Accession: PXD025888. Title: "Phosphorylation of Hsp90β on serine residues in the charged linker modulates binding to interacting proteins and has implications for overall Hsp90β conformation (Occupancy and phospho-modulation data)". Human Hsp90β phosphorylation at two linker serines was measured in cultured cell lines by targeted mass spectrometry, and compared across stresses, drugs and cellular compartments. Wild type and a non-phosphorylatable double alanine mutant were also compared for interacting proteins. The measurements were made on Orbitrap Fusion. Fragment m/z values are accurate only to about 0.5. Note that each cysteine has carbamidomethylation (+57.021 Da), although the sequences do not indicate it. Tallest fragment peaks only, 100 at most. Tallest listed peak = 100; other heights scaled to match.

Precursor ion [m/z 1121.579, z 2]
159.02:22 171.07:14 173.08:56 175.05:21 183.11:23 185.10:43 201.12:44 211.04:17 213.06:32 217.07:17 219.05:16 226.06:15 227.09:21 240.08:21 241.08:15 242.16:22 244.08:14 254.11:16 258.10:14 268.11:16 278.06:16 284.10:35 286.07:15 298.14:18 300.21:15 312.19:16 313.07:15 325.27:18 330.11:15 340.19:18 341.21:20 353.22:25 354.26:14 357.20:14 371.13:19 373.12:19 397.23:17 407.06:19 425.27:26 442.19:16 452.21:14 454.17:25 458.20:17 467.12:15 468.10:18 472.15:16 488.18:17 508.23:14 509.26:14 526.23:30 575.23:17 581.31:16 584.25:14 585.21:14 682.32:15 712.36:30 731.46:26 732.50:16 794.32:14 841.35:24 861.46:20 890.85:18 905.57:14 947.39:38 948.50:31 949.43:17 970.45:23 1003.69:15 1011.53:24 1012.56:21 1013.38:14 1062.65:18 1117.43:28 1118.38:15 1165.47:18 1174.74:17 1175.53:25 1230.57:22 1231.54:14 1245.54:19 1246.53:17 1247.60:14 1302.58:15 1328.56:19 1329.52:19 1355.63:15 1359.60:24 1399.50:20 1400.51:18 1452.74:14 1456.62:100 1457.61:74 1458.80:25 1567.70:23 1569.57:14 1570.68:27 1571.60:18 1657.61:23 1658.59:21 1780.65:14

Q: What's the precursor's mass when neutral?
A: It is 2241.143 Da, since (m/z − 1.00728) × 2 gives that value.

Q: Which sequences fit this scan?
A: IVASTLSNPELFEEWTGNVK[Label:13C(6)15N(2)]
Match confidence: high
Other candidates: n/a

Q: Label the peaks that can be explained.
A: y2 (254.11), y4 (425.27), y5 (526.23), y6 (712.36), y7 (841.35), y8 (970.45), y9 (1117.43), y10 (1230.57), y11 (1359.60), y12 (1456.62), y13 (1570.68), y14 (1657.61), b2 (213.06), b3 (284.10), b4 (371.13), b5 (472.15), b6 (585.21), y5-H2O (508.23), b4-H2O (353.22), b5-H2O (454.17), a2 (185.10), Imm-W (159.02), y9 iso1 (1118.38), y10 iso1 (1231.54), y12 iso1 (1457.61), y13 iso1 (1571.60), y14 iso1 (1658.59)

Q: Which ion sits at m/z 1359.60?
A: At m/z 1359.60: y11, corresponding to the last 11 residues (ELFEEWTGNVK), charge 1+.

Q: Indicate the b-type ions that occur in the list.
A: b2, b3, b4, b5 and b6.

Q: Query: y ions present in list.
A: y2, y4, y5, y6, y7, y8, y9, y10, y11, y12, y13 and y14.